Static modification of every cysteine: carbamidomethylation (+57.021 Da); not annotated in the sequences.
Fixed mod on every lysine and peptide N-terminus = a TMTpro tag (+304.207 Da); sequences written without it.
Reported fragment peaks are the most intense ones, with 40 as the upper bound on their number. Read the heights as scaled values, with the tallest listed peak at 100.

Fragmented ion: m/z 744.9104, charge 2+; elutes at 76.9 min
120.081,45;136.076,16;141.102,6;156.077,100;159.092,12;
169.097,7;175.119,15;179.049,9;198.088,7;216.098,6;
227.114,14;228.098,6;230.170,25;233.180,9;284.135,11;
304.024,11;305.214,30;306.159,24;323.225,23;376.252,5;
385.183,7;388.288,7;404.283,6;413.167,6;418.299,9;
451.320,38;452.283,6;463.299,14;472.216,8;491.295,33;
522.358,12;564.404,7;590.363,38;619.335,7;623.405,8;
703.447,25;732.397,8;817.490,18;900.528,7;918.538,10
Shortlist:
#1 WVLNTVSTGAH: 99%
PTMs: only the fixed ones
Cleavages seen: 10 of 10
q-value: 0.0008
Protein's organism: Rattus norvegicus
Order taken from the database: none
Assignments:
120.081,45 ?;136.076,16 ?;141.102,6 ?;156.077,100 y_1;159.092,12 immonium W;
169.097,7 ?;175.119,15 ?;179.049,9 ?;198.088,7 int NT-H2O;216.098,6 int NT;
227.114,14 y_2;228.098,6 ?;230.170,25 ?;233.180,9 ?;284.135,11 y_3;
304.024,11 ?;305.214,30 tag ion;306.159,24 ?;323.225,23 ?;376.252,5 ?;
385.183,7 y_4;388.288,7 ?;404.283,6 ?;413.167,6 ?;418.299,9 ?;
451.320,38 ?;452.283,6 ?;463.299,14 a_1;472.216,8 y_5;491.295,33 b_1;
522.358,12 ?;564.404,7 ?;590.363,38 b_2;619.335,7 ?;623.405,8 ?;
703.447,25 b_3;732.397,8 ?;817.490,18 b_4;900.528,7 b_5-H2O;918.538,10 b_5

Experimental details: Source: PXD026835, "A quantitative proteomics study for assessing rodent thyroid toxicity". The biological source of the sample is Rattus norvegicus. Peptides were generated by digestion with trypsin. The instrument was Q Exactive HF, and the fragmentation method was HCD.